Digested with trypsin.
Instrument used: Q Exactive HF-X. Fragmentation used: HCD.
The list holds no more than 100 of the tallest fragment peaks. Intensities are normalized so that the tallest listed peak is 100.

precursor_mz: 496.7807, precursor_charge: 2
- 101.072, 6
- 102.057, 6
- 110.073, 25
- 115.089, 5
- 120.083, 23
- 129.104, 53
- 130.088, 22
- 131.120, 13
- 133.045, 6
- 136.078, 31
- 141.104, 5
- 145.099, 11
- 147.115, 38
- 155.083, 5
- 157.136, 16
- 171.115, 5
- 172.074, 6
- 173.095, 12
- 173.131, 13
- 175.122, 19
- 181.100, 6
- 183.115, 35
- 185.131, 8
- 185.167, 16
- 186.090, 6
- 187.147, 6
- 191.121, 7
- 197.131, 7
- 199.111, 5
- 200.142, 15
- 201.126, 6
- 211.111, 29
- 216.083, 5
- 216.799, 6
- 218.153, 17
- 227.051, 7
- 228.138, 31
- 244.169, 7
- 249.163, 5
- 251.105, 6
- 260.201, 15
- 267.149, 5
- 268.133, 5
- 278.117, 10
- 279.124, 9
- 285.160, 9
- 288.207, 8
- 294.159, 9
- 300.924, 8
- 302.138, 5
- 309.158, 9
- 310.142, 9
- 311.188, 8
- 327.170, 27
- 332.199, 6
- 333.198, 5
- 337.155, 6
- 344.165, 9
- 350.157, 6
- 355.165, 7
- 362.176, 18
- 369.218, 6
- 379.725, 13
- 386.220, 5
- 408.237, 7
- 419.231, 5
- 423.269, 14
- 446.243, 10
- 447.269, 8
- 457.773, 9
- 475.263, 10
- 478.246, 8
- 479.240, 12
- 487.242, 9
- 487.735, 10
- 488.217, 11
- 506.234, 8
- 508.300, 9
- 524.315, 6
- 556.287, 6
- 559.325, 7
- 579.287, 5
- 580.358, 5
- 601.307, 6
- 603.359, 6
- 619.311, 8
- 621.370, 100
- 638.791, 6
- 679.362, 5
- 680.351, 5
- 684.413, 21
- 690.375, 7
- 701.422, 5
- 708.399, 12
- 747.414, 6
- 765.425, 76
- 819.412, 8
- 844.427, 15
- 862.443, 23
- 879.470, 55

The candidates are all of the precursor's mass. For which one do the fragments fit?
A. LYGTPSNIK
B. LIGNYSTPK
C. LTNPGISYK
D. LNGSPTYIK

D, which is LNGSPTYIK.

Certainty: 0.99
Fragment annotation: y1 at 147.12, y2 at 260.20, y3 at 423.27, y4 at 524.32, y5 at 621.37, y5(2+) at 311.19, y6 at 708.40, y7 at 765.43, y8 at 879.47, b2 at 228.14, b3 at 285.16, y1-18 at 129.10, y1-17 at 130.09, y5-18 at 603.36, y7-18 at 747.41, y8-17 at 862.44, b2-17 at 211.11, b3-18 at 267.15, b3-17 at 268.13, b4-17 at 355.17, a2 at 200.14, int. PTY-18 at 344.17, int. PTY at 362.18, int. PTYI at 475.26, imm(Y) at 136.08